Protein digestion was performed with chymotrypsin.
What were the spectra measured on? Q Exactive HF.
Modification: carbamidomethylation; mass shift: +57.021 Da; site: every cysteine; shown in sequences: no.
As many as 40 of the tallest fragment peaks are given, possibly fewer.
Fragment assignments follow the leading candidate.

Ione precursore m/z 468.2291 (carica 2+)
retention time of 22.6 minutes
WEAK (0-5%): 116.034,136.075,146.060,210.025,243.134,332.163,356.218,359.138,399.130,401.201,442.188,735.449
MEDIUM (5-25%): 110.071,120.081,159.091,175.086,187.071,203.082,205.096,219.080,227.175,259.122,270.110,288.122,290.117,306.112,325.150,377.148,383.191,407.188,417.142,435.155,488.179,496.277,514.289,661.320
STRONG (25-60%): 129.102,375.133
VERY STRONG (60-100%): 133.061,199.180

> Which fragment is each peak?
y1 +N	133.061
b2 +LI	227.175
b3 +E	356.218
b5 +SA	514.289
b6 +M[Oxidation]	661.320
y1-NH3	116.034
y2-NH3	187.071
b5-H2O	496.277
a2	199.180
internal-AM[Oxidation]	219.080
internal-IE	243.134
internal-AM[Oxidation]A	290.117
internal-SAM[Oxidation]	306.112
internal-SAM[Oxidation]A	377.148
internal-IESA	401.201
internal-ESAM[Oxidation]	435.155

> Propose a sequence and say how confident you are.
LIESAM[Oxidation]AAN
Estimated confidence: confident, 99%

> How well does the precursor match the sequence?
The calculated value is m/z 468.2288, and the resulting error is +0.7 ppm.

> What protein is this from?
Putative 2C-like protein phosphatase (PA4673.14, C6JW52), residues 109 to 117.

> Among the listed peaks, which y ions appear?
y1.

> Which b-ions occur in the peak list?
b2, b3, b5 and b6.